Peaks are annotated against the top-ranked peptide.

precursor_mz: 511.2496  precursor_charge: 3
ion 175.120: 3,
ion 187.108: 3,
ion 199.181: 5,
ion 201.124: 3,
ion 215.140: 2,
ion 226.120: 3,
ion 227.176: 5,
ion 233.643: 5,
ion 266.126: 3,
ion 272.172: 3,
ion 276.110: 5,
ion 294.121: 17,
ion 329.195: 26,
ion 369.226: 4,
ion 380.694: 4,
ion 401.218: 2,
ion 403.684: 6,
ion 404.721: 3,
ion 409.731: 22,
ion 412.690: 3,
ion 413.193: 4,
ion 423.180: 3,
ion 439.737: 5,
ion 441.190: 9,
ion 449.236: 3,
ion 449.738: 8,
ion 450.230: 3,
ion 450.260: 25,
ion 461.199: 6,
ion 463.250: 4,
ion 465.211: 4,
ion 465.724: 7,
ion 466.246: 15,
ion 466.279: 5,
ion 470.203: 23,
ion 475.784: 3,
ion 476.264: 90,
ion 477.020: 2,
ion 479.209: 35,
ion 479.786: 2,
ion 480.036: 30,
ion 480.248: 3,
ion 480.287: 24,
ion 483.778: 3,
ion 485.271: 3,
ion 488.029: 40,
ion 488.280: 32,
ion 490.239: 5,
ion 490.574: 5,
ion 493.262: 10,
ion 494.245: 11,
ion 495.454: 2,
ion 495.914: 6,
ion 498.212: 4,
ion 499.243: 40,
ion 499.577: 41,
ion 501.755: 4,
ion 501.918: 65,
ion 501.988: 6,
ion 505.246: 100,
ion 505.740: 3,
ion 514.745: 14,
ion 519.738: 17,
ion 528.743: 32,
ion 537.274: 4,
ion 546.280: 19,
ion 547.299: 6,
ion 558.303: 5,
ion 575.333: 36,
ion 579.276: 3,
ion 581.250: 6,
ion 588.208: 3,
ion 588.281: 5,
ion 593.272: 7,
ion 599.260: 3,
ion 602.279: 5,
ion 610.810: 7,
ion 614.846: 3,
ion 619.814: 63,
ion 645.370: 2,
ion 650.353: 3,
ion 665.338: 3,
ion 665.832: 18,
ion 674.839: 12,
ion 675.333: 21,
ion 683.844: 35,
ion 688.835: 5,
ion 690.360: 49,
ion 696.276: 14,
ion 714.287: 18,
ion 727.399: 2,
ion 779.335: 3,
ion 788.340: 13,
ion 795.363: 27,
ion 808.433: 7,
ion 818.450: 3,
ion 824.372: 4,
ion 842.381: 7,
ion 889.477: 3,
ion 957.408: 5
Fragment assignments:
y1 +R: 175.120
y2 +P: 272.172
y3 +G: 329.195
y4 +F: 476.264
y5 +V: 575.333
y6 +D: 690.360
y7 +K: 818.450
y7++: 409.731
y10++ +GTD: 546.280
y11++ +F: 619.814
y12++ +Q: 683.844
b2 +(fo)-HQ: 294.121
b3 +F: 441.190
b4 +G: 498.212
b5 +T: 599.260
b6 +D: 714.287
b7 +K: 842.381
b8 +D: 957.408
b8++: 479.209
b9++ +V: 528.743
b10++ +F: 602.279
y5-NH3: 558.303
y7-NH3++: 401.218
y10-H2O++: 537.274
y11-H2O++: 610.810
y12-H2O++: 674.839
y12-NH3++: 675.333
b2-H2O: 276.110
b3-H2O: 423.180
b5-H2O: 581.250
b6-H2O: 696.276
b7-H2O: 824.372
b7-H2O++: 412.690
b8-H2O++: 470.203
b9-H2O++: 519.738
b10-H2O++: 593.272
a2: 266.126
a3: 413.193
parent-H2O+++: 505.246
Best candidate: (fo)-HQFGTDKDVFGPR
Posterior probability: 0.80
Neutral mass: 1530.727 Da

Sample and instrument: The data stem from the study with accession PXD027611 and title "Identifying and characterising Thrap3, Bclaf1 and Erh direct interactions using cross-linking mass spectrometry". Sample organism: Mus musculus. The sample: strain: mouse embryonic stem cells; material: nuclear extract; treatment: DSSO cross-linking; extract: anti-ARID1A immunoprecipitation, high-pH reversed-phase fractionated. Protein digestion was performed with trypsin. MS2 spectra: CID, acquired on Orbitrap Fusion Lumos.